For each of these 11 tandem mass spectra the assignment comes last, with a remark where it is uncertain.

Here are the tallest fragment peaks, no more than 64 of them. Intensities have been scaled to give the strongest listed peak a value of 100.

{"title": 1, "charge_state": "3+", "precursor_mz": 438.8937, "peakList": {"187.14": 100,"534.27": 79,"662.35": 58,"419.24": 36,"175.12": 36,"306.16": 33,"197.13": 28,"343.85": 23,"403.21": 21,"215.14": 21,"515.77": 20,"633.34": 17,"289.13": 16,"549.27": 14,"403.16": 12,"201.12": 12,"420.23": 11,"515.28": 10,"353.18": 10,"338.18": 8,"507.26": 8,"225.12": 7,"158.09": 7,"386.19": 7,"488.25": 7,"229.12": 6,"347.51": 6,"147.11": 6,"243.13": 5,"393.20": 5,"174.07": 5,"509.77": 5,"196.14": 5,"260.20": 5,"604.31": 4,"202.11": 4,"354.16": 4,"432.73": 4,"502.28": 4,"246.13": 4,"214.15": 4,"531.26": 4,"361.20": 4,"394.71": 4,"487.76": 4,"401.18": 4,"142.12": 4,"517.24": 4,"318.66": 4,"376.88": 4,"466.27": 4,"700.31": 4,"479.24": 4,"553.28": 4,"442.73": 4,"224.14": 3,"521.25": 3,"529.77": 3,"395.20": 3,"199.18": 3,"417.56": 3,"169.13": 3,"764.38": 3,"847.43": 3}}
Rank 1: RD(-h2o)EM(ox)LGLVPMR
Chance of being right: 40%
Runners-up: RDE(-h2o)M(ox)LGLVPMR (prob. 30%); anything else (prob. 30%)
Observed mass: 1313.659 Da
Ions assigned (top candidate):
ion	m/z
y1-NH3	158.09
y1	175.12
y3²⁺	202.11
y4-NH3²⁺	243.13
y2-NH3	289.13
y2	306.16
y3-NH3	386.19
y3	403.21
precursor-CH4SO³⁺	417.56
y4	502.28
b6	700.31

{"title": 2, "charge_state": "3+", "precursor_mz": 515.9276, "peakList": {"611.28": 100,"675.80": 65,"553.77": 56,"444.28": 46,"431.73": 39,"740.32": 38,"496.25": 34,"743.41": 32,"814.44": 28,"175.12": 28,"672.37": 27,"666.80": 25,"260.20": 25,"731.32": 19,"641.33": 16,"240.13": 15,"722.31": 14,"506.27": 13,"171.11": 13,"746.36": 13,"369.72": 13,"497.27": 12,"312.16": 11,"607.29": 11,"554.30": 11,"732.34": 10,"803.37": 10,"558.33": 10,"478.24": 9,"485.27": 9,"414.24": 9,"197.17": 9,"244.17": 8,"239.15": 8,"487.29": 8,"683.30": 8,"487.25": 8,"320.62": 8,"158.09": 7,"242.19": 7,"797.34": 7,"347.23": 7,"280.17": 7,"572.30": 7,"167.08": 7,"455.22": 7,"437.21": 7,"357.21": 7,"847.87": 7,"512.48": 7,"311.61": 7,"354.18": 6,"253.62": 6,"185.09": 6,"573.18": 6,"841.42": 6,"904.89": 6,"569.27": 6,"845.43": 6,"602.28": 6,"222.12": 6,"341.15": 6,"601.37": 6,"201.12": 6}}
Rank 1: K(cam)LDASC(cam)AANNPSLK
Chance of being right: 40%
Runners-up: (cam)-KLDASC(cam)AANNPSLK (prob. 25%); KLD(cam)ASC(cam)AANNPSLK (prob. 10%); anything else (prob. 25%)
Observed mass: 1544.761 Da
Ions assigned (top candidate):
ion	m/z
y2-H2O	242.19
y2	260.20
y3	347.23
b3	414.24
y4	444.28
b4	485.27
b5-H2O	554.30
y5	558.33
b5	572.30
y6	672.37
b6	732.34
y7	743.41
b7	803.37
y8	814.44

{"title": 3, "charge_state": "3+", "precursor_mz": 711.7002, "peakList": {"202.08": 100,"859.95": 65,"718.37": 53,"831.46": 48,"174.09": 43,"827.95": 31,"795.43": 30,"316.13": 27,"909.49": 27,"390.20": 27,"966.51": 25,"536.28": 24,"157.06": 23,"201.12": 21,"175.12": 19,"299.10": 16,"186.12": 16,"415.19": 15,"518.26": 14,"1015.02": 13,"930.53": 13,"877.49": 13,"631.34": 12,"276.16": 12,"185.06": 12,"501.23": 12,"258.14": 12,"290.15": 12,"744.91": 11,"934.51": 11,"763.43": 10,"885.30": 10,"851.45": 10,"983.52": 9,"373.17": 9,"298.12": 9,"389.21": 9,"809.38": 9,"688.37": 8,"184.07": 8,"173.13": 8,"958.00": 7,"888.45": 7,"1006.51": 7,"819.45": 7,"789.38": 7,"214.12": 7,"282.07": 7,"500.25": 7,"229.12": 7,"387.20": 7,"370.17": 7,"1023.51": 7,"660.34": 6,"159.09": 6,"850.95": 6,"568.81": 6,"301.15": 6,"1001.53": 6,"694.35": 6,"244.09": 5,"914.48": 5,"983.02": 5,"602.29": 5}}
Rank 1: NSNVETLK(cam)MEVISLQNEK
Chance of being right: 35%
Runners-up: NSNVETLKM(cam)EVISLQNEK (prob. 30%); NSNVETLKME(cam)VISLQNEK (prob. 10%); anything else (prob. 25%)
Observed mass: 2132.079 Da
Ions assigned (top candidate):
ion	m/z
int IS-CO	173.13
a2	174.09
b2-H2O	184.07
b2-NH3	185.06
int NV-CO	186.12
int IS	201.12
b2	202.08
int NV	214.12
int VE	229.12
int NE	244.09
y2-H2O	258.14
y2	276.16
b3-H2O	298.12
b3-NH3	299.10
int SNV	301.15
b3	316.13
y3-NH3	373.17
a4	387.20
y3	390.20
b4	415.19
y4-H2O	500.25
y4-NH3	501.23
y4	518.26
b10²⁺	602.29
y5	631.34
y11²⁺	688.37
y6	718.37
y12²⁺	744.91
y13²⁺	795.43
y7	831.46
y14-H2O²⁺	850.95
y14-NH3²⁺	851.45
y14²⁺	859.95
y15²⁺	909.49
y8	930.53
y16-NH3²⁺	958.00
y16²⁺	966.51

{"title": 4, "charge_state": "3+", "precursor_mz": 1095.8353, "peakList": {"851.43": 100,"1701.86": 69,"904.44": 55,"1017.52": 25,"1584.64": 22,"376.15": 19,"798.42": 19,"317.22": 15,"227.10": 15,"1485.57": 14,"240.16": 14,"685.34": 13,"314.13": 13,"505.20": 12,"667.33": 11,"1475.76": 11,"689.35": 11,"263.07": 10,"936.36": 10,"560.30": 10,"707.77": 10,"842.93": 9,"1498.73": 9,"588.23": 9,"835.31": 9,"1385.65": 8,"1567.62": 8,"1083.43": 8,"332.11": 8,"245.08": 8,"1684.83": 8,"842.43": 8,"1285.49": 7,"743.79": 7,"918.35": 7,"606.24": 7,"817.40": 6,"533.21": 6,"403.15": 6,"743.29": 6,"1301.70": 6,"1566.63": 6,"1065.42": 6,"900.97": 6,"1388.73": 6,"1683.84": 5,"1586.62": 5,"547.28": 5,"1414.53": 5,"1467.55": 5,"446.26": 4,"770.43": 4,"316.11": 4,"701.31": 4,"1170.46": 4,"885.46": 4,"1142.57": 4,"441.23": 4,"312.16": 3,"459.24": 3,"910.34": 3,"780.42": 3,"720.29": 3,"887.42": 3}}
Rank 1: M(ox)DIETNDTFSDEAVPESSKIS(fo)QENEIGKK
Chance of being right: 30%
Runners-up: M(ox)DIETNDTFSDEAVPESSK(fo)ISQENEIGKK (prob. 5%); anything else (prob. 65%)
Observed mass: 3284.484 Da
Ions assigned (top candidate):
ion	m/z
int PE	227.10
int DE	245.08
b2	263.07
b3-CH4SO	312.16
int PES	314.13
int DEA	316.11
int SDE	332.11
b3	376.15
int SDEA	403.15
b4	505.20
b5-H2O	588.23
b5	606.24
b6	720.29
b7	835.31
y15-H2O²⁺	842.43
y15-NH3²⁺	842.93
y15²⁺	851.43
y16²⁺	900.97
b8-H2O	918.35
b8	936.36
b9-H2O	1065.42
b9	1083.43
b10	1170.46
b11	1285.49
y11	1301.70
y12	1388.73
b12	1414.53
b13-H2O	1467.55
y13	1475.76
b13	1485.57
b14-H2O	1566.63
b14-NH3	1567.62
b14	1584.64
y15-H2O	1683.84
y15-NH3	1684.83
y15	1701.86

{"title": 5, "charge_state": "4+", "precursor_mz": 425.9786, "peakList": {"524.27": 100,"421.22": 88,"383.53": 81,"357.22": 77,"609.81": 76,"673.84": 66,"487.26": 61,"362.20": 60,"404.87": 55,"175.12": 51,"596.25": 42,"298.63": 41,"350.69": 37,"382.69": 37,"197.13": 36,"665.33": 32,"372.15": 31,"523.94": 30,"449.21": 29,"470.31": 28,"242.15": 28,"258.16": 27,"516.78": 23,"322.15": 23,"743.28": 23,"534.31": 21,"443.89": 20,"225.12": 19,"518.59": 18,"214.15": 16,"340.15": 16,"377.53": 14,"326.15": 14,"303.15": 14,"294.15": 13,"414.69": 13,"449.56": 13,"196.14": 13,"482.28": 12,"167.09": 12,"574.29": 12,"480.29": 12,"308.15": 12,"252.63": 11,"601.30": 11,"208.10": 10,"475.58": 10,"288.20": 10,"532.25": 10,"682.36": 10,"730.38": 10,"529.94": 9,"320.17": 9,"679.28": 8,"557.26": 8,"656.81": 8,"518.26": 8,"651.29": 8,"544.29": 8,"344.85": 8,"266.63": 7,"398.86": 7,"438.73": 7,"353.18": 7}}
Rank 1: LQLQADRHQEH(cam)IR
Chance of being right: 40%
Runners-up: LQLQADRH(cam)QEHIR (prob. 35%); anything else (prob. 25%)
Observed mass: 1699.885 Da
Ions assigned (top candidate):
ion	m/z
y1	175.12
a2	214.15
b2-NH3	225.12
b2	242.15
y2	288.20
y7³⁺	344.85
y6²⁺	438.73
y10³⁺	449.56
y3	482.28
y11³⁺	487.26
y7²⁺	516.78
y12³⁺	529.94
y8²⁺	574.29
y9²⁺	609.81
y10-NH3²⁺	665.33
y10²⁺	673.84
y11²⁺	730.38

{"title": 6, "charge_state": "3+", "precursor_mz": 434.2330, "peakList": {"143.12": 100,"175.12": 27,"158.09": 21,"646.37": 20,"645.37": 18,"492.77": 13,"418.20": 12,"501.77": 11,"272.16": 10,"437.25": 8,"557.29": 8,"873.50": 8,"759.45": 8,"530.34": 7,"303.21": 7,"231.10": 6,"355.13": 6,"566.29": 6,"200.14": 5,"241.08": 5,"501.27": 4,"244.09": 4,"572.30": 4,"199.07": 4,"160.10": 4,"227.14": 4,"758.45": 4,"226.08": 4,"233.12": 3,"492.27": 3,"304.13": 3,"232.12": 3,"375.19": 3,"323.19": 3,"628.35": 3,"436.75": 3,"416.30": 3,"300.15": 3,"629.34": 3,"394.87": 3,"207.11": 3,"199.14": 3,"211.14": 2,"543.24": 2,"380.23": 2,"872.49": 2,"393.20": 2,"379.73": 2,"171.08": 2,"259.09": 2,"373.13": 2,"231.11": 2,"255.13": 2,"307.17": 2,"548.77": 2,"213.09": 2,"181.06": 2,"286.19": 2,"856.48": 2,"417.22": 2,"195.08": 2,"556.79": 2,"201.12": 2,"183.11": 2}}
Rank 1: (cam)-LEENIDNIKR
Chance of being right: 65%
Runners-up: LE(cam)ENIDNIKR (prob. 10%); anything else (prob. 25%)
Observed mass: 1299.677 Da
Ions assigned (top candidate):
ion	m/z
a1	143.12
y1-NH3	158.09
y1	175.12
y3-NH3²⁺	200.14
int EN-H2O	226.08
int EE-CO	231.10
int EE-H2O	241.08
int EN	244.09
int EE	259.09
a2	272.16
y2-NH3	286.19
b2	300.15
y2	303.21
y5²⁺	323.19
int EEN-H2O	355.13
int EEN	373.13
y6²⁺	379.73
y3	416.30
y7²⁺	436.75
y8-H2O²⁺	492.27
y8²⁺	501.27
y4	530.34
b4	543.24
y9-H2O²⁺	556.79
y5	645.37
y6	758.45
y7	872.49

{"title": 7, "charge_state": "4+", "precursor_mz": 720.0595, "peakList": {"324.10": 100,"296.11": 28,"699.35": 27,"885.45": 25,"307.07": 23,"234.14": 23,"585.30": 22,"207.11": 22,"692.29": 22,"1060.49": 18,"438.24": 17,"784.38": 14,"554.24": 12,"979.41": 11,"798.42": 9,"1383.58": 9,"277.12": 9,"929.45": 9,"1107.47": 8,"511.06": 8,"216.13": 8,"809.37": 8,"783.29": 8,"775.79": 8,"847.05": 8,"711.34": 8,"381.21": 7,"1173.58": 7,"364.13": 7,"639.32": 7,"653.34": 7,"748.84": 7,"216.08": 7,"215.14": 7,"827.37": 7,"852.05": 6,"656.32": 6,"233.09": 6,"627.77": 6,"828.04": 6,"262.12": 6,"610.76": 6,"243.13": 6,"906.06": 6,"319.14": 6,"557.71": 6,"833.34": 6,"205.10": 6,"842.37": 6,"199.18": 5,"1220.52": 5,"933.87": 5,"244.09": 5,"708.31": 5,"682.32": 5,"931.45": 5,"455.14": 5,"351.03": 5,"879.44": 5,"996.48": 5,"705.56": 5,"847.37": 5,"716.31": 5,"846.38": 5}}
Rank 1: YC(cam)MGDRPVQFEILSDQSVNFGFSK plus an iron(III) ion in place of three protons (+52.911 Da), site not determined
Chance of being right: 90%
Observed mass: 2876.209 Da
Ions assigned:
ion	m/z
int FG	205.10
int EI-CO	215.14
y2-H2O	216.13
y2	234.14
int EI	243.13
int NF	262.12
int FE	277.12
a2	296.11
int NFG	319.14
b2	324.10
y3	381.21
y4	438.24
b3	455.14
b9²⁺	554.24
y5	585.30
b10²⁺	627.77
y6-NH3	682.32
b11²⁺	692.29
y6	699.35
b12²⁺	748.84
b6	783.29
y7	798.42
y22³⁺	852.05
y8	885.45
b8	979.41
y9-NH3	996.48
b9	1107.47
b11	1383.58

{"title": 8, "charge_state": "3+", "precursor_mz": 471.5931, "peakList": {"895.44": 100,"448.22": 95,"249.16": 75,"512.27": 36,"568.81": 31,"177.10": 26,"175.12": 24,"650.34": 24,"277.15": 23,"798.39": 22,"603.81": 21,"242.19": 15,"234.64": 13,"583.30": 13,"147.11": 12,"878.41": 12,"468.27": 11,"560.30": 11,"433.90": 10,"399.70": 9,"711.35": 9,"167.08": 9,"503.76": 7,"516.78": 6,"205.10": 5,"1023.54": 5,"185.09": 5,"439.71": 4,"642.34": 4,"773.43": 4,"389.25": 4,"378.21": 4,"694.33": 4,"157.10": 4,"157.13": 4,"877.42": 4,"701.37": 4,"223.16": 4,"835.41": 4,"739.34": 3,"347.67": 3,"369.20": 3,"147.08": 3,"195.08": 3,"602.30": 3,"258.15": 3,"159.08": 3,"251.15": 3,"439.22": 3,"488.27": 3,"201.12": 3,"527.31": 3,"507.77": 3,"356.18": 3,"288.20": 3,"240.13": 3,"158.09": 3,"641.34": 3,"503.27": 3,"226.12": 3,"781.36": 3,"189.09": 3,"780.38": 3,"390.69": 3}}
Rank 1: LYLKPSQDVH(cam)R
Chance of being right: 90%
Modifications: carbamidomethylation on H10
Formula: C63H101N19O18
Calculated monoisotopic mass: 1411.7572 Da
Observed mass: 1411.757 Da
Ions assigned:
ion	m/z
int PS-CO	157.10
y1-NH3	158.09
int PS-H2O	167.08
y1	175.12
int PS	185.09
y3²⁺	234.64
int LK	242.19
a2	249.16
b2	277.15
y5-NH3²⁺	347.67
y5²⁺	356.18
y2	369.20
y6-H2O²⁺	390.69
y6²⁺	399.70
y10³⁺	433.90
y7-H2O²⁺	439.22
y7-NH3²⁺	439.71
y7²⁺	448.22
y3	468.27
y8-H2O²⁺	503.27
y8-NH3²⁺	503.76
y8²⁺	512.27
y9-NH3²⁺	560.30
y9²⁺	568.81
y4	583.30
y10-H2O²⁺	641.34
y10²⁺	650.34
y5-NH3	694.33
y5	711.35
y6-H2O	780.38
y6-NH3	781.36
y6	798.39
y7-H2O	877.42
y7-NH3	878.41
y7	895.44
y8	1023.54

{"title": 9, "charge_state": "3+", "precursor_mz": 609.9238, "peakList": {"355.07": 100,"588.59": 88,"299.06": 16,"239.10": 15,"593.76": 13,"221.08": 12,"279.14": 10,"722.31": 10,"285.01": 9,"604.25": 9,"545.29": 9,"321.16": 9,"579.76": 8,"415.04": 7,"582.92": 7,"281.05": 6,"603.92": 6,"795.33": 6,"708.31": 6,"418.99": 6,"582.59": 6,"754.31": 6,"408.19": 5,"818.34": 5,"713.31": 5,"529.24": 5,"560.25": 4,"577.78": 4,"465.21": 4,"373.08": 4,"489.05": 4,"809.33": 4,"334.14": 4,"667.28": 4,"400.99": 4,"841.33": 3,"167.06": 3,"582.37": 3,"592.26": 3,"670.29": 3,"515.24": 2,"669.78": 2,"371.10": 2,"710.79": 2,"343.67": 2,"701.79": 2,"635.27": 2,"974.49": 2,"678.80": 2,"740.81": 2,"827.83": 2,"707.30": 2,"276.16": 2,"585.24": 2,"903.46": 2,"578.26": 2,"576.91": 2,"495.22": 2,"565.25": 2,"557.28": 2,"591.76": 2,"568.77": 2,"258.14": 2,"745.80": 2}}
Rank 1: RERDEENQEM(ox)SSC(pam)K
Chance of being right: 90%
Modifications: oxidation on M10 and propionamide on C13
Formula: C68H114N24O31S2
Calculated monoisotopic mass: 1826.7523 Da
Observed mass: 1826.750 Da
Ions assigned:
ion	m/z
b4²⁺	279.14
y2	321.16
b5²⁺	343.67
y3	408.19
b7²⁺	465.21
y4	495.22
b8²⁺	529.24
b4	557.28
y5-CH4SO	578.26
b9-NH3²⁺	585.24
precursor-CH4SO³⁺	588.59
b9²⁺	593.76
precursor-H2O³⁺	603.92
precursor-NH3³⁺	604.25
b10²⁺	667.28
b11-H2O²⁺	701.79
y6-CH4SO	707.30
b11²⁺	710.79
b12²⁺	754.31
b13²⁺	841.33

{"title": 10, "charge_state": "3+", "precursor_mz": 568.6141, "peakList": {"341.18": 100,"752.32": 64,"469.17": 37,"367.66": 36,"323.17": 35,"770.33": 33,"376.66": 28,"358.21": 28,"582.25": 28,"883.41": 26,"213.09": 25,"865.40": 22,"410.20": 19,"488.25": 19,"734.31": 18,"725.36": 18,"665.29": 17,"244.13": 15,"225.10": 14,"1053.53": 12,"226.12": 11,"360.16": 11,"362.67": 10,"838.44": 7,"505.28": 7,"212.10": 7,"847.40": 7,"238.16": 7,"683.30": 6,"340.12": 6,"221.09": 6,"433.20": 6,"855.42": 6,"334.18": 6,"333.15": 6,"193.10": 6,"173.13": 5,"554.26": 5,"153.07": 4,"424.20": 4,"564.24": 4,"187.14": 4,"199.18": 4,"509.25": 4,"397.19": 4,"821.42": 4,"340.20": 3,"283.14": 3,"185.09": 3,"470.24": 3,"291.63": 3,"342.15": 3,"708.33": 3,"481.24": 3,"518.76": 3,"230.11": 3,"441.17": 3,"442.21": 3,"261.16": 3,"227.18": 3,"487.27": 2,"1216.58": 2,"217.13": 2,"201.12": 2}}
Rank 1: no reliable match
Observed mass: 1702.820 Da

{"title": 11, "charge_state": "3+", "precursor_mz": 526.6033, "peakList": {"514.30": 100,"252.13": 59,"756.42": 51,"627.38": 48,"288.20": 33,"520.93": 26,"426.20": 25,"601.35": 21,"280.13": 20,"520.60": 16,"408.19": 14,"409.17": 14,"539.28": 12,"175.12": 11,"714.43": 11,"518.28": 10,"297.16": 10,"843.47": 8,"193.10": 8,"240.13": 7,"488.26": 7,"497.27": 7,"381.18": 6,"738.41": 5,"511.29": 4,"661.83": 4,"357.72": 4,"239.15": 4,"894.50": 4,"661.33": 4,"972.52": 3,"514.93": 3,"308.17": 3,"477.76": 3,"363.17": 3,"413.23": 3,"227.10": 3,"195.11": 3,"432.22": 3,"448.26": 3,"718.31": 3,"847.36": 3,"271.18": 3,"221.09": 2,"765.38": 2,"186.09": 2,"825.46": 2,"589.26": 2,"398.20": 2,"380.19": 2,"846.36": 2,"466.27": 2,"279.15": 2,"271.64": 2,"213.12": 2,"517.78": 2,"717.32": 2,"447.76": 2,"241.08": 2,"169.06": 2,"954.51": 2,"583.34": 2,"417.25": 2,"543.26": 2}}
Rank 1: QKGYEEEIIH(cam)FK
Chance of being right: 70%
Runners-up: QKGYEEEIIHFK(cam) (prob. 5%); anything else (prob. 25%)
Observed mass: 1576.788 Da
Ions assigned (top candidate):
ion	m/z
b2-H2O	239.15
b2-NH3	240.13
b3-NH3	297.16
y5²⁺	357.72
y6-H2O²⁺	413.23
y7-H2O²⁺	477.76
y3	488.26
precursor-H2O³⁺	520.60
precursor-NH3³⁺	520.93
y4-H2O	583.34
b5-NH3	589.26
y4	601.35
y10²⁺	661.33
y10²⁺ iso1	661.83
y5	714.43
b6-H2O	717.32
b6-NH3	718.31
y6-H2O	825.46
y6	843.47
b7-H2O	846.36
y7-H2O	954.51
y7	972.52

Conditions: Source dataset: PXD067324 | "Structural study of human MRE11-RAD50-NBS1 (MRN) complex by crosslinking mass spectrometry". The sample material stems from Homo sapiens. The digesting enzyme was trypsin. MS instrument: Orbitrap Exploris 480. Where isotope peaks gave a fragment's charge, it was converted to its singly charged m/z.